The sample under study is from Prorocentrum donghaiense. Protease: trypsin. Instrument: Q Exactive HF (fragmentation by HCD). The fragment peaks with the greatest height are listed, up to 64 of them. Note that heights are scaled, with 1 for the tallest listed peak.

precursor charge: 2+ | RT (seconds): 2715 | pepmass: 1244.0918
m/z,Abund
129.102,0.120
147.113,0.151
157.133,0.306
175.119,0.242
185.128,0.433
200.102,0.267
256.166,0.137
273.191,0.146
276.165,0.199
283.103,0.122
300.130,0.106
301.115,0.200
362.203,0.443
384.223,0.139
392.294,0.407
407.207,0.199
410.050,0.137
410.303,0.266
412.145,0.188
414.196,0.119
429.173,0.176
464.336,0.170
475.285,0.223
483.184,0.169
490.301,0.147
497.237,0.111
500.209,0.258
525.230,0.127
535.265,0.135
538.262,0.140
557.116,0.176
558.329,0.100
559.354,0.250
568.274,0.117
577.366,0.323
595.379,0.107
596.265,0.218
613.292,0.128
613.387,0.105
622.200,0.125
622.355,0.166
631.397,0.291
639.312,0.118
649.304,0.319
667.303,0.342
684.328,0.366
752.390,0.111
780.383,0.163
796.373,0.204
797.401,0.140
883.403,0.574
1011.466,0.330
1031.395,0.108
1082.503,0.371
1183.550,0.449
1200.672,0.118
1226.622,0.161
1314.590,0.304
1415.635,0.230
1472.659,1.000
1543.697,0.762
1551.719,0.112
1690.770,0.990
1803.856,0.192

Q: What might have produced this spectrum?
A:
1. AIAQGNELFAGTMTAQSFNQMTR: near certain

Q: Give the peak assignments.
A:
  175.119 y1
  276.165 y2
  407.207 y3
  535.265 y4
  649.304 y5
  796.373 y6
  883.403 y7
  1011.466 y8
  1082.503 y9
  1183.550 y10
  1314.590 y11
  1415.635 y12
  1472.659 y13
  1543.697 y14
  1690.770 y15
  1803.856 y16
  185.128 b2
  256.166 b3
  384.223 b4
  684.328 b7
  538.262 b6-NH3
  667.303 b7-NH3
  780.383 b8-NH3
  157.133 a2
  200.102 int. AQ
  283.103 int. GNE-H2O
  300.130 int. QGN
  301.115 int. GNE
  414.196 int. GNEL
  429.173 int. QGNE

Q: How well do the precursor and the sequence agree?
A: Against the calculated m/z of 1244.0914, the error is +0.3 ppm.

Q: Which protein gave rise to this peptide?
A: Ubiquitin-like domain-containing protein (PCOR1329_LOCUS1425, A0ABN9PCL8, Prorocentrum cordatum), residues 224 to 246.